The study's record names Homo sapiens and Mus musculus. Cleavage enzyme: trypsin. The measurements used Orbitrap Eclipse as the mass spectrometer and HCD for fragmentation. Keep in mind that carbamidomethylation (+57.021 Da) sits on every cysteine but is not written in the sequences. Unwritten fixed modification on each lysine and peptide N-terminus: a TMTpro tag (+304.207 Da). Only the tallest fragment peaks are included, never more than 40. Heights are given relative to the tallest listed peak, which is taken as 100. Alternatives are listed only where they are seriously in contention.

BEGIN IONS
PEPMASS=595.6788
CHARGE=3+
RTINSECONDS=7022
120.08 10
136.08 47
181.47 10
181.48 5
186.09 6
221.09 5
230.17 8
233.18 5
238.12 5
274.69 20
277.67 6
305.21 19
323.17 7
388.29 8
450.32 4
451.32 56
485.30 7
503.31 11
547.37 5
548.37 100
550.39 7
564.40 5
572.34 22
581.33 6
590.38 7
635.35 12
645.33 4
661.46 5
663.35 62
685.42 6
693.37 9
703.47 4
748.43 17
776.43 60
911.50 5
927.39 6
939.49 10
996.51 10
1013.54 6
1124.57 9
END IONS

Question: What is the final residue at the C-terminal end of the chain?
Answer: Lysine, K.

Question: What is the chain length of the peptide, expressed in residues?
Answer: Length: 10 residues.

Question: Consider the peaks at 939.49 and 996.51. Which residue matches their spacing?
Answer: The interval measures 57.02 and matches glycine (G), residue mass 57.02.

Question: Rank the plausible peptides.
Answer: {"PTCLYGQLPK": "almost certain, 99%"}

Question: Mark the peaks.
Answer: 451.32: y1; 548.37: y2; 274.69: y2^2+; 661.46: y3; 503.31: b2; 663.35: b3; 776.43: b4; 939.49: b5; 996.51: b6; 1124.57: b7; 485.30: b2-H2O; 645.33: b3-H2O; 635.35: a3; 748.43: a4; 911.50: a5; 186.09: int GQ; 221.09: int YG; 136.08: Imm-Y; 305.21: cleaved tag